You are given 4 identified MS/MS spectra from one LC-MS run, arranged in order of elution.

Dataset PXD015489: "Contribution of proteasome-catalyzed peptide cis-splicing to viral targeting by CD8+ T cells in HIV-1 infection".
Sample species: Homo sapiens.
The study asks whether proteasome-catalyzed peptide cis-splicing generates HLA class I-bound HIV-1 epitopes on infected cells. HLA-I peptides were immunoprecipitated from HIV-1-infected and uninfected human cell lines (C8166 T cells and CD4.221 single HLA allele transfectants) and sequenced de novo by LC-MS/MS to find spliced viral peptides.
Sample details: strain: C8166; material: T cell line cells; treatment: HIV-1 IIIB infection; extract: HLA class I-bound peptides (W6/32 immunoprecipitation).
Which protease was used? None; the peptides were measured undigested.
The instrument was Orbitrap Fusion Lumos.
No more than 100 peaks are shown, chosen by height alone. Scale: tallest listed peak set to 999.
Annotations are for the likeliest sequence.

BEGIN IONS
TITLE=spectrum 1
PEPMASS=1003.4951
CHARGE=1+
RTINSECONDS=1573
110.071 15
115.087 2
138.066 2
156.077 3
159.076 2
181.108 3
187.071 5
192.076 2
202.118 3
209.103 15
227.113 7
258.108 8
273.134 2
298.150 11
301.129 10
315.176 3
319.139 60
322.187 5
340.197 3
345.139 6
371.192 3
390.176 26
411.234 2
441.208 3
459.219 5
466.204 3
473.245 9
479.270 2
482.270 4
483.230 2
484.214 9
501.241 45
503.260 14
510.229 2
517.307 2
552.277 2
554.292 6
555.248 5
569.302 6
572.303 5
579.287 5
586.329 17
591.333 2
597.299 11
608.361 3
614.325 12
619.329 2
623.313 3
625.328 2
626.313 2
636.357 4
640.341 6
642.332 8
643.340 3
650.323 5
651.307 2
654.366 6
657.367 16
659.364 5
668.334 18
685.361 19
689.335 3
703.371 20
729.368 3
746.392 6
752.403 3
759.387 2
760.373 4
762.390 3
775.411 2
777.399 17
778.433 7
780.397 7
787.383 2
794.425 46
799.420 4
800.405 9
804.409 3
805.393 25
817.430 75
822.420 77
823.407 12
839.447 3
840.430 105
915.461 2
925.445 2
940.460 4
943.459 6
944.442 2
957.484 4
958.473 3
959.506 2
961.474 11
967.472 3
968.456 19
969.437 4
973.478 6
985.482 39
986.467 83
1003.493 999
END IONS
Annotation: prec 1003.493, prec-NH3 986.467, b8 822.420, y7 817.430, y2 319.139, a8 794.425, b5 501.241, prec-H2O 985.482, y3 390.176, b8-NH3 805.393, b7 685.361, b7-NH3 668.334, a6 586.329, a7 657.367, immonium H 110.071, int(AH) 209.103, y4 503.260, b6 614.325, b6-NH3 597.299, y2-H2O 301.129, a5 473.245, b5-NH3 484.214, y7-NH3 800.405, b3 258.108, y5-NH3 642.332, b4 345.139, y6 746.392, int(LAH) 322.187, y5 659.364, b2 187.071, y7-H2O 799.420, y5-NH3 isotope 643.340, b8-H2O 804.409, int(ASR) 315.176, y6-NH3 729.368, int(AH-CO) 181.108, a2 159.076, b5-H2O 483.230
Proposed peptide: GEASRLAHY
Certainty: 99%
Could also be: n/a
Chemical formula: C43H66N14O14; Error: -0.5 ppm; Explained intensity: 82%; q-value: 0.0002; Stretches of unproven order: G1-E2

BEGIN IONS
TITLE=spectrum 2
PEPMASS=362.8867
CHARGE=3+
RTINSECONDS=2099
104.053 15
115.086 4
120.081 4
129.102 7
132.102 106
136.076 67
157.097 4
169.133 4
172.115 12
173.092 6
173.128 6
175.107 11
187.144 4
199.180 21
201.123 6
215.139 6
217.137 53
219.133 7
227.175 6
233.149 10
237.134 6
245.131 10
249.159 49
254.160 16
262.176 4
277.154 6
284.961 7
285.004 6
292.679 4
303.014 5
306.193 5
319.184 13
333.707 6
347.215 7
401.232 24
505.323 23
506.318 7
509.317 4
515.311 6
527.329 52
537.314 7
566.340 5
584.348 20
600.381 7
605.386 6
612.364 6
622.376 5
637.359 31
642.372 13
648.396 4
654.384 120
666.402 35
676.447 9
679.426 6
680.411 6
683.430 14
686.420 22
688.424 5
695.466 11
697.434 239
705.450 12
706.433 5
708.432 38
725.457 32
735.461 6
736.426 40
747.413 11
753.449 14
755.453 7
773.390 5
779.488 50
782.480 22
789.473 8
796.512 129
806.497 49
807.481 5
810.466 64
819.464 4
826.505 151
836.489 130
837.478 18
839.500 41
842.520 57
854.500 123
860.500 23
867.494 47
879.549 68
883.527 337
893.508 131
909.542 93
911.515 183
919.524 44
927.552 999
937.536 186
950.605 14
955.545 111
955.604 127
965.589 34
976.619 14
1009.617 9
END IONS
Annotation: a8 927.552, b8-H2O 937.536, a7 826.505, b7-H2O 836.489, y8 955.604, b7 854.500, b5 654.384, b8 955.545, y1 132.102, y7 842.520, a2 217.137, b6-NH3 736.426, a6 725.457, b5-NH3 637.359, b3 401.232, y6 686.420, b7-NH3 837.478, immonium M 104.053, b6 753.449, b5-NH3²⁺ 319.184, y2 233.149, b2 245.131, b3²⁺ 201.123, y2-H2O 215.139
Proposed peptide: MLRPRVTTL
Certainty: 99%
Could also be: n/a
Chemical formula: C47H87N15O12S; Error: +0.3 ppm; Explained intensity: 52%; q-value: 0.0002; Protein: AP-3 complex subunit delta-1 (AP3D1, O14617); Stretches of unproven order: P4-R5

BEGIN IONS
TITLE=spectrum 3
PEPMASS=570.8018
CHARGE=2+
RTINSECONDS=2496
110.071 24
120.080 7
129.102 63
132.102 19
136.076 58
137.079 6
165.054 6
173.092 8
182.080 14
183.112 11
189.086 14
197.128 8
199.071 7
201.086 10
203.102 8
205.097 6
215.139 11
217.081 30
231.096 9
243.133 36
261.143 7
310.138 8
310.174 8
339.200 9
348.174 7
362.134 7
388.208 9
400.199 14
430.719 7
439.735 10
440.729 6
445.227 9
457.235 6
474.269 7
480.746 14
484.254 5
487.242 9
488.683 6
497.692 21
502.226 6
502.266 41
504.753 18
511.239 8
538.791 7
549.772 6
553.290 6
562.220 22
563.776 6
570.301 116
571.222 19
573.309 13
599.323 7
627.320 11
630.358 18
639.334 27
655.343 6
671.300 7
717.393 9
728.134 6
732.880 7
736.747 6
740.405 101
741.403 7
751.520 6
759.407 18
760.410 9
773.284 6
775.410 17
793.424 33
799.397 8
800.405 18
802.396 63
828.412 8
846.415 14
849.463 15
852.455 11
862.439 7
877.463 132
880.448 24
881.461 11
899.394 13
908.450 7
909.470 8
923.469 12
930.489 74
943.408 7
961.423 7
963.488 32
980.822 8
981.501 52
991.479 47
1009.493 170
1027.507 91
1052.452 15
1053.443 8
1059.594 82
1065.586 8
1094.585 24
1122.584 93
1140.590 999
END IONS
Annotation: prec 1140.590, b8 1009.493, y7 930.489, y6 802.396, immonium Y 136.076, a8 981.501, b8-H2O 991.479, b4 502.266, y2-H2O 243.133, b6 793.424, y5 639.334, b7 880.448, y1 132.102, b5 630.358, b6-H2O 775.410, a7 852.455, a2 183.112, b3 339.200, b6-H2O²⁺ 388.208, y4 511.239, a4 474.269, b7-H2O 862.439, y3 348.174, y2 261.143, y7-NH3²⁺ 457.235, b7²⁺ 440.729, immonium Y isotope 137.079, b4-H2O 484.254
Proposed peptide: (-17.03)-QVKYKYSEL
Certainty: 99%
Could also be: n/a
Chemical formula: C54H81N11O16; Error: +2.4 ppm; Explained intensity: 56%; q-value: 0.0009; Protein: Exportin-T (XPOT, O43592); Stretches of unproven order: Q1-V2

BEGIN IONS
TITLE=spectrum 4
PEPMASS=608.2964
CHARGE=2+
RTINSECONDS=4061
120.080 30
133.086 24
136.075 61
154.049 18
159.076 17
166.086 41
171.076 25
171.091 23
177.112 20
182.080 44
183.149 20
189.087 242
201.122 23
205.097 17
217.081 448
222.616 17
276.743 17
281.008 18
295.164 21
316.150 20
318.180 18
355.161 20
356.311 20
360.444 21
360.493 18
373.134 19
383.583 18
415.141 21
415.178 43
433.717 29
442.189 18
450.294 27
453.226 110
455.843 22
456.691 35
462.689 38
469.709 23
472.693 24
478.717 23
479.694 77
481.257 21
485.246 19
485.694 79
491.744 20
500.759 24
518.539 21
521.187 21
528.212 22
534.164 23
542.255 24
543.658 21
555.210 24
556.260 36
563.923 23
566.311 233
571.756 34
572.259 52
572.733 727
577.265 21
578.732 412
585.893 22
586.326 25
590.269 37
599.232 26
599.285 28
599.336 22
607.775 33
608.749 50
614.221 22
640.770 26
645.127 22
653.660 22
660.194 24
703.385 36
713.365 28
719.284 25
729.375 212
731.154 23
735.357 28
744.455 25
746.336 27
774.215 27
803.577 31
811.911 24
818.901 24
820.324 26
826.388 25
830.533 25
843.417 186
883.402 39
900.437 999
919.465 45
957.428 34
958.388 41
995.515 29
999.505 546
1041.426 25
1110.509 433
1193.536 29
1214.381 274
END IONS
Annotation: y7 900.437, y8 999.505, b2 217.081, a2 189.087, y4 566.311, y5 729.375, y6 843.417, y3 453.226, immonium Y 136.075, b8 919.465, y1 166.086, y9-NH3²⁺ 556.260, immonium F 120.080, prec-H2O²⁺ 599.285, b7-NH3 746.336, y6-NH3 826.388, b3 316.150, b4-H2O 355.161, y8-NH3²⁺ 491.744
Proposed peptide: SEVGNYLRMF
Certainty: 99%
Could also be: n/a
Chemical formula: C54H82N14O16S; Error: +2.3 ppm; Explained intensity: 46%; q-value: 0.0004; Protein: SWI/SNF-related matrix-associated actin-dependent regulator of chromatin subfamily B member 1 (SMARCB1, Q12824); Stretches of unproven order: S1-E2